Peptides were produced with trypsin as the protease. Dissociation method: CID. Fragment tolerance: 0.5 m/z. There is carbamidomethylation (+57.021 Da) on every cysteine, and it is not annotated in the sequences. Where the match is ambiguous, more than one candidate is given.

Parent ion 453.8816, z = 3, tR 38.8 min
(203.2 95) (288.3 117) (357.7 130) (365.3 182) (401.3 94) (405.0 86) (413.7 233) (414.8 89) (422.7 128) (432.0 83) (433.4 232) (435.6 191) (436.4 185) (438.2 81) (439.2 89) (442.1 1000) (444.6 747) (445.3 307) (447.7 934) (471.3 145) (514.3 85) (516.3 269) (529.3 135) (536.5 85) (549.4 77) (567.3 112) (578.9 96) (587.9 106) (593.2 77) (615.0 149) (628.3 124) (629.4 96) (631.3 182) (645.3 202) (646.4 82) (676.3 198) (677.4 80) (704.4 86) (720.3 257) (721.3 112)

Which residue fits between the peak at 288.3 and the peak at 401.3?
The observed gap, 113.0, agrees with the residue mass of leucine or isoleucine (L/I), 113.1.

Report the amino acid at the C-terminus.
R, arginine.

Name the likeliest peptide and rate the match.
HMTSGNTDDILR
How sure: 0.99

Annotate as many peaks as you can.
m/z 288.3: y2
m/z 365.3: b7++
m/z 401.3: y3
m/z 422.7: b8++
m/z 439.2: b4-H2O
m/z 514.3: b5
m/z 516.3: y4
m/z 593.2: b11++
m/z 628.3: b6
m/z 631.3: y5